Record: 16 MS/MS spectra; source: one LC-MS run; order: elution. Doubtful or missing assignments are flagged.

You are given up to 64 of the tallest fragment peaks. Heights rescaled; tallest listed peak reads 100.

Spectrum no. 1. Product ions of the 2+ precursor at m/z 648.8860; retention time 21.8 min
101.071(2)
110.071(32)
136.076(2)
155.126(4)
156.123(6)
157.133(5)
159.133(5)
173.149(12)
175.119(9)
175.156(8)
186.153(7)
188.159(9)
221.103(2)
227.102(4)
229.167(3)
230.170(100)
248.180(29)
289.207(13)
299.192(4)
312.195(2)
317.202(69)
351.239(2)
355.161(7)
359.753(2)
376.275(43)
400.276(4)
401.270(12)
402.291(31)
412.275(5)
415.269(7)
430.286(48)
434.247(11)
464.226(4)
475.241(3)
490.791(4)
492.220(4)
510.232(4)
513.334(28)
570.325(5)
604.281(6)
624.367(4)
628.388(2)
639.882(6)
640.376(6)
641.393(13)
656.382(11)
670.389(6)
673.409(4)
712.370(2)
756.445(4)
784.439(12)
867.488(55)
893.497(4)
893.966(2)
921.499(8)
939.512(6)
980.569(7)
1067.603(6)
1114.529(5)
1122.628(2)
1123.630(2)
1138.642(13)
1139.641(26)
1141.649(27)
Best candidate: [+229.1629]-SLPEQHK[+229.1629]
Confidence in the match: 0.95
Error: -2.2 ppm
Bonds covered: 5 of 6
Peak labels: Imm-Q (101.071); Imm-H (110.071); PE internal (227.102); tag ion (230.170); a1 (289.207); b1 (317.202); PEQ internal (355.161); y1 (376.275); a2 (402.291); b2-H2O (412.275); b2 (430.286); y5++ (434.247); y6++ (490.791); PEQH internal (492.220); y2 (513.334); y3-NH3 (624.367); a4 (628.388); precursor-H2O++ (639.882); precursor-NH3++ (640.376); y3 (641.393); b4 (656.382); a5 (756.445); b5 (784.439); y5 (867.488); a6 (893.497); b6 (921.499); y6 (980.569)

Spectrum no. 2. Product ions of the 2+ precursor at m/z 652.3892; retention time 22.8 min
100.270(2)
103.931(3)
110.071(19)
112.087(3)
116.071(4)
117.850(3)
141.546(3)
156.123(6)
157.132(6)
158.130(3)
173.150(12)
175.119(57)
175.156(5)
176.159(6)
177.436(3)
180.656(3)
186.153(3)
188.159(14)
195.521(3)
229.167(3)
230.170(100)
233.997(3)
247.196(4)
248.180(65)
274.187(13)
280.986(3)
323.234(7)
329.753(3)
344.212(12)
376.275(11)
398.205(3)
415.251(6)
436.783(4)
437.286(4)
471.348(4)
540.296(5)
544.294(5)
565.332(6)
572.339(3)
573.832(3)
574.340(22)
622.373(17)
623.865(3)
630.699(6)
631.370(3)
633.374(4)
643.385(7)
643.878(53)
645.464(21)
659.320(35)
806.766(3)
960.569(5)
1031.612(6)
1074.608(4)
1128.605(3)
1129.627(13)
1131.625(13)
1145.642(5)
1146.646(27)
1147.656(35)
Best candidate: [+229.1629]-NAEDLK[+229.1629]R
Confidence in the match: 0.80
Peak labels: Imm-R-NH3 (112.087); y1 (175.119); tag ion (230.170); b1 (344.212); b2 (415.251); b3 (544.294); b6++ (565.332); precursor-H2O++ (643.385); precursor-NH3++ (643.878); y3 (645.464); b4 (659.320); y6 (960.569)

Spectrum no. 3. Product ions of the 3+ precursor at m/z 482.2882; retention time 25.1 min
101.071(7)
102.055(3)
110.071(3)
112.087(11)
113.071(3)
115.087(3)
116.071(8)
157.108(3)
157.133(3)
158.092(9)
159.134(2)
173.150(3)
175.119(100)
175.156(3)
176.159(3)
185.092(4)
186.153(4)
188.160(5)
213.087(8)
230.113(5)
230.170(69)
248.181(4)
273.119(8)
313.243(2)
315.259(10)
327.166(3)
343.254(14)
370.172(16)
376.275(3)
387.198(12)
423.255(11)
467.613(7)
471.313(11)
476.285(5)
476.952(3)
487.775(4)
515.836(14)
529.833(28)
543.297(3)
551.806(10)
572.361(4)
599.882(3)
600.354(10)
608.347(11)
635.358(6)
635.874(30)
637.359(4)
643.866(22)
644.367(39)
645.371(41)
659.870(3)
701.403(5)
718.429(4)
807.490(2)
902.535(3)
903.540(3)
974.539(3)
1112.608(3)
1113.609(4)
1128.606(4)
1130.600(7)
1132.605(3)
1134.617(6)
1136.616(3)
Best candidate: [+229.1629]-LQETK[+229.1629]PDR
Confidence in the match: 0.99
Error: -1.6 ppm
Bonds covered: 6 of 7
Peak labels: Imm-Q (101.071); Imm-E (102.055); Imm-R-NH3 (112.087); y1-H2O (157.108); y1-NH3 (158.092); y1 (175.119); PD-CO internal (185.092); PD internal (213.087); tag ion (230.170); y2-NH3 (273.119); a1 (315.259); b1 (343.254); y3-NH3 (370.172); y3 (387.198); y5++ (423.255); b2 (471.313); precursor-H2O+++ (476.285); y6++ (487.775); b5++ (529.833); y7-NH3++ (543.297); y7++ (551.806); a3 (572.361); b3 (600.354); b7++ (635.874); b4 (701.403); y6 (974.539)

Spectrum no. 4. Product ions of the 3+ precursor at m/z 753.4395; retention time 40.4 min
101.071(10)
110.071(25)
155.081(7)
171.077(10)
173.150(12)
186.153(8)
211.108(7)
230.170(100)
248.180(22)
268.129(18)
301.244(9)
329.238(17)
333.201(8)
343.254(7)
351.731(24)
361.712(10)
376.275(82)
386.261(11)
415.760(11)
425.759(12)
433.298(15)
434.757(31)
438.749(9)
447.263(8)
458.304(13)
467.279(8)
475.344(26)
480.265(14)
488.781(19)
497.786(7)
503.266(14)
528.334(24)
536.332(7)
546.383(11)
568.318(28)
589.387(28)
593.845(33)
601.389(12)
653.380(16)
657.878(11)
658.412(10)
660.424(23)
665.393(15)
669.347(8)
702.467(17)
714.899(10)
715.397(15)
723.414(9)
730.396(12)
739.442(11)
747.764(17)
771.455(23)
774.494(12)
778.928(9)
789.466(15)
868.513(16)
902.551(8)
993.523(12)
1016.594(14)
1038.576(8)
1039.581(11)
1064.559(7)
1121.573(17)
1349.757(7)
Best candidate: [+229.1629]-K[+229.1629]DQIQDQNQINVK[+229.1629]
Confidence in the match: 0.99
Error: -1.4 ppm
Bonds covered: 10 of 12
Peak labels: Imm-Q (101.071); tag ion (230.170); b2++ (351.731); y1 (376.275); b3++ (415.760); y2 (475.344); b5++ (536.332); y3 (589.387); b6++ (593.845); b7++ (657.878); b8++ (714.899); b8++ iso1 (715.397); precursor-NH3+++ (747.764); b9++ (778.928)

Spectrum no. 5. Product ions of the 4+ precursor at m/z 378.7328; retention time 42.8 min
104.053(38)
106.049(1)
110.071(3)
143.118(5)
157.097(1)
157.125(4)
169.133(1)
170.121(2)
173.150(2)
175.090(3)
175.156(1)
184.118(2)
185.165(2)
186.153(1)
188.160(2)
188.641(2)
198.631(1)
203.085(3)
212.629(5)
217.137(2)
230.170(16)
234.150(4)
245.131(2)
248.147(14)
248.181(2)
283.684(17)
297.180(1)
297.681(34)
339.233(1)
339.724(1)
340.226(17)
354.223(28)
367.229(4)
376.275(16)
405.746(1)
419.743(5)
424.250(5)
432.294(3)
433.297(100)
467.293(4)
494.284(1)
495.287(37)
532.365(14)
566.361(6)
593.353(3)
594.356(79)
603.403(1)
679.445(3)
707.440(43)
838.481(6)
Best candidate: [+229.1629]-HGAVIMAAVGK[+229.1629]
Confidence in the match: 0.99
Error: -2.5 ppm
Bonds covered: 10 of 10
Peak labels: Imm-M (104.053); Imm-H (110.071); VG internal (157.097); MA-CO internal (175.090); b1++ (184.118); y1++ (188.641); MA internal (203.085); b2++ (212.629); IM-CO internal (217.137); tag ion (230.170); IM internal (245.131); b3++ (248.147); b4++ (297.681); a1 (339.233); b5++ (354.223); b1 (367.229); y1 (376.275); b6++ (419.743); b2 (424.250); y2 (433.297); a3 (467.293); b3 (495.287); y3 (532.365); a4 (566.361); b4 (594.356); y4 (603.403); a5 (679.445); b5 (707.440); b6 (838.481)

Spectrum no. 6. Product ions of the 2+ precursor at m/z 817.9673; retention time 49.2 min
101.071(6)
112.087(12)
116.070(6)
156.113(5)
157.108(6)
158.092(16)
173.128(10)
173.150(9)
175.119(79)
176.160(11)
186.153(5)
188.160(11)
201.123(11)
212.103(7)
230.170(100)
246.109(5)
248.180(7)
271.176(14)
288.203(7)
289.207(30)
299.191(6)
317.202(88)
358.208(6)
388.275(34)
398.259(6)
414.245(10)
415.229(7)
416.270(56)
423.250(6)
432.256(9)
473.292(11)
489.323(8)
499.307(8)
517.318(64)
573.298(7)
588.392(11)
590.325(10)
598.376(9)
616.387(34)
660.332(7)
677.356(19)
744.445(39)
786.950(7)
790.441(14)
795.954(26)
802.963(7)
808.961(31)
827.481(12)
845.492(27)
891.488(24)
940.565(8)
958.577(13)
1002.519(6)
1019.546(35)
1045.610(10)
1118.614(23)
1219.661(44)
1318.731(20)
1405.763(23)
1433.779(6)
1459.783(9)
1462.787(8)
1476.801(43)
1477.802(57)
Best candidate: [+229.1629]-SVTVQTISGTGSLR
Confidence in the match: 0.99
Error: -0.1 ppm
Bonds covered: 11 of 13
Peak labels: Imm-Q (101.071); Imm-R-NH3 (112.087); y1-H2O (157.108); y1-NH3 (158.092); VT-CO internal (173.128); y1 (175.119); VT internal (201.123); tag ion (230.170); SGT internal (246.109); y2-NH3 (271.176); y2 (288.203); a1 (289.207); b1 (317.202); y3-NH3 (358.208); a2 (388.275); b2-H2O (398.259); y4-H2O (414.245); y4-NH3 (415.229); b2 (416.270); y4 (432.256); a3 (489.323); b3-H2O (499.307); b3 (517.318); y6-NH3 (573.298); a4 (588.392); y6 (590.325); b4-H2O (598.376); b4 (616.387); y7-NH3 (660.332); y7 (677.356); b5 (744.445); y8 (790.441); precursor-H2O++ (808.961); b6-H2O (827.481); b6 (845.492); y9 (891.488); b7-H2O (940.565); b7 (958.577); y10-NH3 (1002.519); y10 (1019.546); b8 (1045.610); y11 (1118.614); y12 (1219.661); y13 (1318.731)

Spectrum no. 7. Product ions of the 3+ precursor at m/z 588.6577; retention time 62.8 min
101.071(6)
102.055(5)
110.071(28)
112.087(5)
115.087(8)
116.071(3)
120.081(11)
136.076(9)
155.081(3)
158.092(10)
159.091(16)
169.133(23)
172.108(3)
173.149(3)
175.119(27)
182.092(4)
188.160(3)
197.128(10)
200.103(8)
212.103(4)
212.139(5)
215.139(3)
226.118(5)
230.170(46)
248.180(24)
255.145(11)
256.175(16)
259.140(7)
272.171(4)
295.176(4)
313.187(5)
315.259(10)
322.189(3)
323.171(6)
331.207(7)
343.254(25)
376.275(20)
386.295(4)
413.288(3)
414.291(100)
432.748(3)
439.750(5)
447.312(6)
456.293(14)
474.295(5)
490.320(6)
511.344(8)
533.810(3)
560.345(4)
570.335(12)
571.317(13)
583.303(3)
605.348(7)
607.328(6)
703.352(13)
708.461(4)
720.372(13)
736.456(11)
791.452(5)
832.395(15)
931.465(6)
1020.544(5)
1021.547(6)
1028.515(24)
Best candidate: [+229.1629]-LAPPQPVEGWEGVR
Confidence in the match: 0.99
Error: -3.2 ppm
Bonds covered: 9 of 13
Peak labels: Imm-Q (101.071); Imm-E (102.055); Imm-R-NH3 (112.087); y1-NH3 (158.092); Imm-W (159.091); y1 (175.119); tag ion (230.170); y2-H2O (256.175); a1 (315.259); PPQ internal (323.171); y3 (331.207); b1 (343.254); a2 (386.295); b2 (414.291); b3 (511.344); y6 (703.352); a5 (708.461); b5 (736.456); y7 (832.395); y8 (931.465); y9 (1028.515)
Apparently also in the isolation window: [+229.1629]-LFDDIAPR, 2+, precursor 588.33. Ions: y2 (272.171); y4 (456.293); b2 (490.320); y5 (571.317); b3 (605.348); b4 (720.372)

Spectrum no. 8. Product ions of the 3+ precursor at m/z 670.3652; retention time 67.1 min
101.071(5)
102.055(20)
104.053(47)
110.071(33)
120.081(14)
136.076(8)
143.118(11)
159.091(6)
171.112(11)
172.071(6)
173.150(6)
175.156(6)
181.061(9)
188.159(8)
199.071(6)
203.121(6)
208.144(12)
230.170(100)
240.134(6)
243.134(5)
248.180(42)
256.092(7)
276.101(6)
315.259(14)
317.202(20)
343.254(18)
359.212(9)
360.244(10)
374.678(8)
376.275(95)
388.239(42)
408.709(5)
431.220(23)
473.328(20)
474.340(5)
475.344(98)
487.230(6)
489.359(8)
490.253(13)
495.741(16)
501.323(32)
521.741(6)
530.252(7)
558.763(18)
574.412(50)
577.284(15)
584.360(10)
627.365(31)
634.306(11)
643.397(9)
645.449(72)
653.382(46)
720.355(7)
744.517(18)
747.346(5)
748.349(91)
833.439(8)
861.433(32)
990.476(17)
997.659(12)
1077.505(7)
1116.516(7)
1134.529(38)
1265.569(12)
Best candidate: [+229.1629]-EMSGNLESGMVAVVK[+229.1629]
Confidence in the match: 0.99
Error: -0.1 ppm
Bonds covered: 14 of 14
Peak labels: Imm-E (102.055); Imm-M (104.053); VA-CO internal (143.118); VA internal (171.112); GN internal (172.071); tag ion (230.170); LE internal (243.134); MSG internal (276.101); b1 (359.212); y1 (376.275); y2 (475.344); b2 (490.253); y3 (574.412); b3 (577.284); b4 (634.306); y4 (645.449); a5 (720.355); y5 (744.517); b5 (748.349); a6 (833.439); b6 (861.433); b7 (990.476); b8 (1077.505); b9-H2O (1116.516); b9 (1134.529); b10 (1265.569)

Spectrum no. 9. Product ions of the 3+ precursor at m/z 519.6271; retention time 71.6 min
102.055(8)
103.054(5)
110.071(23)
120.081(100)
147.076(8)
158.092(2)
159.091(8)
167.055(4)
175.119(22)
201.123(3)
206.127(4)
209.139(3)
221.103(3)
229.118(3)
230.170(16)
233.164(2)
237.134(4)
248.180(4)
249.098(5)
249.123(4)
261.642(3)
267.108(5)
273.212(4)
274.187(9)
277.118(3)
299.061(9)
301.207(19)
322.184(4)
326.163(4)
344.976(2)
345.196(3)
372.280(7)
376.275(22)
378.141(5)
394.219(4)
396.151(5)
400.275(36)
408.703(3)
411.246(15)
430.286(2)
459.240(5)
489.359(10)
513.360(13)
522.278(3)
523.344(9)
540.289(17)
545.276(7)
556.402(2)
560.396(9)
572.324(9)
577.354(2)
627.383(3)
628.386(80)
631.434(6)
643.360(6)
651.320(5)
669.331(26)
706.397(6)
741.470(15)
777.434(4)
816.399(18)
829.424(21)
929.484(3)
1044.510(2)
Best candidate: [+229.1629]-AVIDLFEEHVR
Confidence in the match: 0.99
Error: +2.1 ppm
Bonds covered: 10 of 10
Peak labels: Imm-E (102.055); Imm-H (110.071); Imm-F (120.081); y1-NH3 (158.092); y1 (175.119); ID-CO internal (201.123); y3++ (206.127); HV-CO internal (209.139); ID internal (229.118); tag ion (230.170); HV internal (237.134); EH-H2O internal (249.098); FE-CO internal (249.123); y4-H2O++ (261.642); EH internal (267.108); a1 (273.212); y2 (274.187); FE internal (277.118); b1 (301.207); y5-H2O++ (326.163); a2 (372.280); EEH-H2O internal (378.141); y3-NH3 (394.219); EEH internal (396.151); b2 (400.275); y6++ (408.703); y3 (411.246); b3 (513.360); y4-H2O (522.278); y4 (540.289); b4 (628.386); y5-H2O (651.320); y5 (669.331); b5 (741.470); y6 (816.399); y7 (929.484); y8 (1044.510)
Apparently also in the isolation window: [+229.1629]-DNLAADVAALK[+229.1629], 3+, precursor 520.31. Ions: y1 (376.275); b2 (459.240); y2 (489.359); y3 (560.396); b3 (572.324); y4 (631.434); b4 (643.360); b6 (829.424)

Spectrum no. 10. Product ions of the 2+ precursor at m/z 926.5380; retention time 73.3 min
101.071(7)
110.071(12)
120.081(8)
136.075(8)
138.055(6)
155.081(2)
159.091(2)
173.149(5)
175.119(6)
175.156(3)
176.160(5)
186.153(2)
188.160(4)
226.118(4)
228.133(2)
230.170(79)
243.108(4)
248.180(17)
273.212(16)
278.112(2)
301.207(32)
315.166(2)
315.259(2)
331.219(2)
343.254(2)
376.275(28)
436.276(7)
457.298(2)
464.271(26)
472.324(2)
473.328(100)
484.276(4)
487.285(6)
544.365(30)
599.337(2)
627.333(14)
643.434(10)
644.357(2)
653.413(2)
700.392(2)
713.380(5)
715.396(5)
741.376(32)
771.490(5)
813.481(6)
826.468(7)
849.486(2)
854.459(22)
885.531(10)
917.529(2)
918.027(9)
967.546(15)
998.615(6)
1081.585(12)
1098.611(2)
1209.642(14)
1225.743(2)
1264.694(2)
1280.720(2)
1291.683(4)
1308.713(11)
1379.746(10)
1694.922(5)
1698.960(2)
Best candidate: [+229.1629]-AYYNLLNQVAPK[+229.1629]
Confidence in the match: 0.99
Error: -2.5 ppm
Bonds covered: 11 of 11
Peak labels: Imm-Q (101.071); Imm-Y (136.075); NL internal (228.133); tag ion (230.170); NQ internal (243.108); a1 (273.212); YN internal (278.112); b1 (301.207); y1 (376.275); a2 (436.276); b2 (464.271); y2 (473.328); y3 (544.365); a3 (599.337); b3 (627.333); y4 (643.434); a4 (713.380); b4 (741.376); y5 (771.490); a5 (826.468); b5 (854.459); y6 (885.531); precursor-H2O++ (917.529); precursor-NH3++ (918.027); b6 (967.546); y7 (998.615); b7 (1081.585); b8 (1209.642); y9 (1225.743); a9 (1280.720); b9-NH3 (1291.683); b9 (1308.713); b10 (1379.746)

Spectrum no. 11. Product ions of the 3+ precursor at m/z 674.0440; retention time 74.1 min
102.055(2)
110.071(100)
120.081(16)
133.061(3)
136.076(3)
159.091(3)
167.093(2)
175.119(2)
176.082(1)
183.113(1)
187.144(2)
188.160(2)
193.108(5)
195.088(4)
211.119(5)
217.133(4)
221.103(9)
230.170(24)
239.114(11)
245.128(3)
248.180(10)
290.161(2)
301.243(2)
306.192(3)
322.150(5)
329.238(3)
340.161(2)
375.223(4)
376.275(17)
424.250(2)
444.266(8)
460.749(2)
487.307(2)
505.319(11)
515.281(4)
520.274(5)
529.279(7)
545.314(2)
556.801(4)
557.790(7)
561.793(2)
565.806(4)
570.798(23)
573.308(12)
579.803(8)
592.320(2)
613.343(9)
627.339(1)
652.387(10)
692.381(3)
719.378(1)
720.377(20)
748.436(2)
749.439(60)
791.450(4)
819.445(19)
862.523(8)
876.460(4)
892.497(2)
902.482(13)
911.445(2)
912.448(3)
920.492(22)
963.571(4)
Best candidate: [+229.1629]-VDEFVTHTLPFEK[+229.1629]
Confidence in the match: 0.99
Error: +0.9 ppm
Bonds covered: 12 of 12
Peak labels: Imm-E (102.055); Imm-H (110.071); Imm-F (120.081); TH-CO internal (211.119); PF-CO internal (217.133); TH-H2O internal (221.103); tag ion (230.170); TH internal (239.114); PF internal (245.128); a1 (301.243); THT-H2O internal (322.150); b1 (329.238); THT internal (340.161); y4++ (375.223); y1 (376.275); b2 (444.266); y2-H2O (487.307); y2 (505.319); b7-H2O++ (520.274); b7++ (529.279); a3 (545.314); b8-H2O++ (570.798); b3 (573.308); b8++ (579.803); b9-H2O++ (627.339); y3 (652.387); a4 (692.381); b4 (720.377); y4 (749.439); a5 (791.450); b5 (819.445); y5 (862.523); a6 (892.497); b6-H2O (902.482); b6 (920.492); y6 (963.571)

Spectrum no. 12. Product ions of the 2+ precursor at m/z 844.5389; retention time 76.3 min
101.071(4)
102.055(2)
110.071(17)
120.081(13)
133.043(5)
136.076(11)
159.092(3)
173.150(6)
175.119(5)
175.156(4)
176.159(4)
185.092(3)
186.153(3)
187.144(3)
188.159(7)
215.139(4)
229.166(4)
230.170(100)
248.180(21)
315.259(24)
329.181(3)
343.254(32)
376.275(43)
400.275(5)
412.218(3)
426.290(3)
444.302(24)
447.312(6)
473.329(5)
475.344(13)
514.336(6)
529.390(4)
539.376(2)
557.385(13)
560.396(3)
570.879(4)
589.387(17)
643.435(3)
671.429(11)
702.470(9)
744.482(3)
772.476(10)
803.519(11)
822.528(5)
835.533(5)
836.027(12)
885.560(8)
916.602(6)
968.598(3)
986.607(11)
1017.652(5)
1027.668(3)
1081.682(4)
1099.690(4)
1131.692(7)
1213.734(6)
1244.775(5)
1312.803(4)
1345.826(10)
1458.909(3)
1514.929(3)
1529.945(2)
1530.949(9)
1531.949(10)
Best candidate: [+229.1629]-ITLNTLTLNVK[+229.1629]
Confidence in the match: 0.99
Error: -1.0 ppm
Bonds covered: 10 of 10
Peak labels: TL-CO internal (187.144); TL internal (215.139); tag ion (230.170); a1 (315.259); TLN internal (329.181); b1 (343.254); y1 (376.275); b2-H2O (426.290); b2 (444.302); y2 (475.344); a3 (529.390); b3-H2O (539.376); b3 (557.385); y3 (589.387); a4 (643.435); b4 (671.429); y4 (702.470); a5 (744.482); b5 (772.476); y5 (803.519); precursor-H2O++ (835.533); precursor-NH3++ (836.027); b6 (885.560); y6 (916.602); b7-H2O (968.598); b7 (986.607); y7 (1017.652); b8-H2O (1081.682); b8 (1099.690); y8 (1131.692); b9 (1213.734); y9 (1244.775); b10 (1312.803); y10 (1345.826)

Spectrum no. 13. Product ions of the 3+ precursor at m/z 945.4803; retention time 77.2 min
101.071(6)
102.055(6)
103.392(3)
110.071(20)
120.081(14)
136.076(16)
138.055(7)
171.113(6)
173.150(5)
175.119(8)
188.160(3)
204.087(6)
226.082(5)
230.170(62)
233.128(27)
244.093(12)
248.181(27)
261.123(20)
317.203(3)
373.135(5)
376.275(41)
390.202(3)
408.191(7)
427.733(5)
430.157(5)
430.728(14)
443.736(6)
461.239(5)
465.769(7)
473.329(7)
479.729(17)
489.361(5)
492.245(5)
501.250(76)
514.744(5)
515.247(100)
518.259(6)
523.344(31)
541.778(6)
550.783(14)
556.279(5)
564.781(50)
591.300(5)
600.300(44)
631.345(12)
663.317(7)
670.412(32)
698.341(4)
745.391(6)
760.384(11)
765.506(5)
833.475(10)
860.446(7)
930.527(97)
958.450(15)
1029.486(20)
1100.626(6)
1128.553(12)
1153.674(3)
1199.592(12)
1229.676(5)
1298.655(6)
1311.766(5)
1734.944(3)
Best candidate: [+229.1629]-C[+57.0215]AGLEM[+15.9949]DAVAVNEEGIPYFFK[+229.1629]
Confidence in the match: 0.99
Error: +4.2 ppm
Bonds covered: 12 of 20
Peak labels: Imm-E (102.055); Imm-F (120.081); Imm-Y (136.076); tag ion (230.170); NEE internal (373.135); y1 (376.275); b1 (390.202); PYF internal (408.191); NEEG internal (430.157); b2 (461.239); y5++ (465.769); b3 (518.259); y2 (523.344); b4 (631.345); y3 (670.412); b5 (760.384); y4 (833.475); y5 (930.527); b7-CH4SO (958.450); b8-CH4SO (1029.486); y7 (1100.626); b9-CH4SO (1128.553); b10-CH4SO (1199.592); y8 (1229.676); b11-CH4SO (1298.655)

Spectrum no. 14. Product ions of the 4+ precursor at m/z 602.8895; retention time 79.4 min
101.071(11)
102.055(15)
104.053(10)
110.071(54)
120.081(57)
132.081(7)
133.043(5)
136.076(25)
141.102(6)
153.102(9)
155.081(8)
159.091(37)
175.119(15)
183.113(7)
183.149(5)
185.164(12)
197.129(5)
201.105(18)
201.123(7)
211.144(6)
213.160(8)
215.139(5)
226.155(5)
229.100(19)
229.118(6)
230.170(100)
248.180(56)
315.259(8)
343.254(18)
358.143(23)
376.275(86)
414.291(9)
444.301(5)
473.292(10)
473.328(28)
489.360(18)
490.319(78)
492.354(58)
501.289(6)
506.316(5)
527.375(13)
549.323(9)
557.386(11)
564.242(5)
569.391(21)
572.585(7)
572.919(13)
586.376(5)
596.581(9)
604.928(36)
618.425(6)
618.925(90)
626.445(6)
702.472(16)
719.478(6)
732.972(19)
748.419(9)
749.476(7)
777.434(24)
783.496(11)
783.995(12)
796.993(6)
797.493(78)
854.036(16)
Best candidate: [+229.1629]-IAIVK[+229.1629]PGVPMEIVLNK[+229.1629]
Confidence in the match: 0.99
Error: +3.3 ppm
Bonds covered: 12 of 15
Peak labels: Imm-E (102.055); Imm-M (104.053); PG internal (155.081); IV-CO internal (185.164); VP internal (197.129); PM-CO internal (201.105); IV internal (213.160); PM internal (229.100); tag ion (230.170); a1 (315.259); b1 (343.254); PME internal (358.143); y1 (376.275); b2 (414.291); y2-NH3 (473.292); y2 (490.319); b5++ (492.354); b3 (527.375); b7++ (569.391); y3-NH3 (586.376); b8++ (618.925); b4 (626.445); y4 (702.472); b10++ (732.972); b11++ (797.493); b12++ (854.036)

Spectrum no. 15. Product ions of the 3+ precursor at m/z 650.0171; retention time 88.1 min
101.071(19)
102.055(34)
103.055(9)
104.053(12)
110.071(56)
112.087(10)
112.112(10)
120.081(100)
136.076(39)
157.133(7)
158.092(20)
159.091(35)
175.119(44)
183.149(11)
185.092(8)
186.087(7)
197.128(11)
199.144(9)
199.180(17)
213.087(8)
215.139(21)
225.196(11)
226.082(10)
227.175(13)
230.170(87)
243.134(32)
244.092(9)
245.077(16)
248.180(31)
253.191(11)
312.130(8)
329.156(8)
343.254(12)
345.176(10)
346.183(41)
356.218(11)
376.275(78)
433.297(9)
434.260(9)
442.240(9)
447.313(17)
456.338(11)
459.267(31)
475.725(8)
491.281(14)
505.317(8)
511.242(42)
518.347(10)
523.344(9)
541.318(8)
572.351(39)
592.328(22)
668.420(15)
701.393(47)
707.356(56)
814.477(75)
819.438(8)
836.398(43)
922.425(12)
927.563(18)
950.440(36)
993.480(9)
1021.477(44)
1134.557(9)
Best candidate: [+229.1629]-GFGTDENAIIELLGNR
Confidence in the match: 0.99
Error: +1.6 ppm
Bonds covered: 13 of 15
Peak labels: Imm-E (102.055); Imm-R-NH3 (112.087); Imm-F (120.081); y1-NH3 (158.092); y1 (175.119); NA internal (186.087); II-CO internal (199.180); IE-CO internal (215.139); EN-H2O internal (226.082); II internal (227.175); tag ion (230.170); IE internal (243.134); EN internal (244.092); DE internal (245.077); y3-NH3 (329.156); y3 (346.183); IIE internal (356.218); b2 (434.260); y4-NH3 (442.240); y4 (459.267); b3 (491.281); y5 (572.351); b4 (592.328); y6 (701.393); b5 (707.356); y7 (814.477); b6 (836.398); y8 (927.563); b7 (950.440); a8 (993.480); b8 (1021.477); b9 (1134.557)

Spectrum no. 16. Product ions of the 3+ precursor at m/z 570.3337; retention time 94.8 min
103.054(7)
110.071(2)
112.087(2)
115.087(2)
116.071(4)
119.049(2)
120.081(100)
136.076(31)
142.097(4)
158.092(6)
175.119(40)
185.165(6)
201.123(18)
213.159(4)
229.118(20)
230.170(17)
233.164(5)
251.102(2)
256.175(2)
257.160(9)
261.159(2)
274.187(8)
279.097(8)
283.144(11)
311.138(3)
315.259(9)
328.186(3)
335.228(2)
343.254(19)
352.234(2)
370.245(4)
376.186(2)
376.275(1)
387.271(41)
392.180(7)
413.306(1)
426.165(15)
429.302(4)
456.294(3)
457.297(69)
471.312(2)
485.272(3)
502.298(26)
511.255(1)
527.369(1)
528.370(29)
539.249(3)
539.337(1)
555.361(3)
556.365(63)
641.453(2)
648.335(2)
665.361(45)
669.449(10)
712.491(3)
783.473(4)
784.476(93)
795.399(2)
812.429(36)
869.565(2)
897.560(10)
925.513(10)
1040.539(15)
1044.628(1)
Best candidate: [+229.1629]-INVLDIFYDLVR
Confidence in the match: 0.99
Error: +1.8 ppm
Bonds covered: 11 of 11
Peak labels: Imm-R-NH3 (112.087); Imm-F (120.081); Imm-Y (136.076); y1-NH3 (158.092); y1 (175.119); VL-CO internal (185.165); LD-CO internal (201.123); VL internal (213.159); LD internal (229.118); tag ion (230.170); IF-CO internal (233.164); YD-CO internal (251.102); y2-H2O (256.175); y2-NH3 (257.160); IF internal (261.159); y2 (274.187); YD internal (279.097); FY-CO internal (283.144); FY internal (311.138); a1 (315.259); VLD internal (328.186); b1 (343.254); y3-NH3 (370.245); DIF internal (376.186); y3 (387.271); YDL internal (392.180); FYD internal (426.165); a2 (429.302); b2 (457.297); y4-NH3 (485.272); y4 (502.298); a3 (528.370); DIFY internal (539.249); b3-NH3 (539.337); b3 (556.365); a4 (641.453); y5-NH3 (648.335); y5 (665.361); b4 (669.449); b5 (784.476); y6-NH3 (795.399); y6 (812.429); a6 (869.565); b6 (897.560); y7 (925.513); y8 (1040.539); b7 (1044.628)

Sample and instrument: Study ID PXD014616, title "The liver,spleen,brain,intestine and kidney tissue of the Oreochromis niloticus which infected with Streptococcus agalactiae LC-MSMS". Sample source (organism): Oreochromis niloticus niloticus. Conditions of this sample: fraction: 10. The digesting enzyme was trypsin. Tandem mass spectra were obtained on Q Exactive by means of HCD fragmentation.